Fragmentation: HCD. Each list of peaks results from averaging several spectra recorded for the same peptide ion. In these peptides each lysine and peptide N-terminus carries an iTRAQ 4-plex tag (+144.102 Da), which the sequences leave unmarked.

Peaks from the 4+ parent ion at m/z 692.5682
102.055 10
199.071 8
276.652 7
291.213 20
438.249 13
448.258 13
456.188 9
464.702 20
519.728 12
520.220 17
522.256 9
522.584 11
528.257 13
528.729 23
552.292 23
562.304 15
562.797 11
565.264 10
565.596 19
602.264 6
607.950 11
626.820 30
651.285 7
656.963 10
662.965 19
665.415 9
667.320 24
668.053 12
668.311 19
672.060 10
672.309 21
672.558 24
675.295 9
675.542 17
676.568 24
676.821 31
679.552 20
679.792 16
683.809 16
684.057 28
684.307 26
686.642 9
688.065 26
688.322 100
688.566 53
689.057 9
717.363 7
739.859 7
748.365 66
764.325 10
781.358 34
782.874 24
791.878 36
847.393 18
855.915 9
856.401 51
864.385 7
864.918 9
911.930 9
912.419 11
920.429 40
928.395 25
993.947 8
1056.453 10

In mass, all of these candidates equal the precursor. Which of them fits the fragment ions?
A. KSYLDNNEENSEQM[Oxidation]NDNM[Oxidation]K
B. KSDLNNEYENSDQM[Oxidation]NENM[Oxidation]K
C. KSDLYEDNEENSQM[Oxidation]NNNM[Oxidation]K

A

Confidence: very high, 99%
Assignments:
imm E: 102.055
y3²⁺: 276.652
y1: 291.213
y2: 438.249
b5²⁺: 448.258
y6-NH3²⁺: 456.188
y6²⁺: 464.702
y7-H2O²⁺: 519.728
y7-NH3²⁺: 520.220
y7²⁺: 528.729
y3: 552.292
b7²⁺: 562.304
b7²⁺ M+1: 562.797
b8²⁺: 626.820
y4: 667.320
parent-CH4SO⁴⁺: 676.568
parent-CH4SO⁴⁺ M+1: 676.821
parent-H2O⁴⁺: 688.065
y5-CH4SO: 717.363
b10-NH3²⁺: 739.859
b10²⁺: 748.365
y5-NH3: 764.325
y5: 781.358
b11-H2O²⁺: 782.874
b11²⁺: 791.878
b12-H2O²⁺: 847.393
b12²⁺: 856.401
y6-CH4SO: 864.385
b13²⁺: 920.429
y6: 928.395
b14²⁺: 993.947
y7: 1056.453